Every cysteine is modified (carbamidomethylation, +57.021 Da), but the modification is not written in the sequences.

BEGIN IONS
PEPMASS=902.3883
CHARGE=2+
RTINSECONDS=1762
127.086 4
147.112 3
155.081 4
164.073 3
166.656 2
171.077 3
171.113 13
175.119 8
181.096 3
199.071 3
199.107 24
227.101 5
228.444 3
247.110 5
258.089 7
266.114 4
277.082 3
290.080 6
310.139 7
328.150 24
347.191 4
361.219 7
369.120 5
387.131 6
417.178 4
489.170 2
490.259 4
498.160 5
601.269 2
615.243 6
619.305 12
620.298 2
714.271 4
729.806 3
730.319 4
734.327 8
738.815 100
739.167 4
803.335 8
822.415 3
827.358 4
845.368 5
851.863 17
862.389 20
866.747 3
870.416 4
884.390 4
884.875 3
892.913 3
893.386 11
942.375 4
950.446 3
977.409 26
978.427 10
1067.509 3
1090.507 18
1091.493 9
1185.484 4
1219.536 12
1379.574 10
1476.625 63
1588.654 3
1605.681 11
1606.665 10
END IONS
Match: TPEPCELDQDEESVR (confidence 99%)
Modifications: only the fixed ones | Formula: C72H114N20O32S | Precursor error: -0.5 ppm | Matched intensity: 80% | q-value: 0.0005 | Observed mass: 1802.762 Da | Residues whose order the peaks leave open: S13-V14
Peak annotations:
mz,ion
738.815,y12++
1476.625,y12+
977.409,y8+
328.150,b3+
199.107,b2+
862.389,y7+
1090.507,y9+
851.863,y14++
171.113,a2+
1219.536,y10+
619.305,y5+
893.386,p-H2O++
1605.681,y13+
1379.574,y11+
803.335,y13++
175.119,y1+
734.327,y6+
361.219,y3+
258.089,internal PC
310.139,b3-H2O+
387.131,internal EPC
290.080,internal CE
615.243,internal PCELD
845.368,y7-NH3+
369.120,internal EPC-H2O
227.101,internal PE
714.271,b6+
942.375,b8+
827.358,b7+
1185.484,b10+
490.259,y4+
729.806,y12-H2O++
1588.654,y13-NH3+
181.096,b2-H2O+
601.269,y10-H2O++

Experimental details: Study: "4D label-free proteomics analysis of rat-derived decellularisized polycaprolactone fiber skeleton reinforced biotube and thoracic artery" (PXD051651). The origin of the sample is Rattus norvegicus. Experimental condition: material: decellularized polycaprolactone fiber reinforced biotube. The peptides result from digestion with trypsin. Instrument: Orbitrap Fusion; fragmentation: HCD.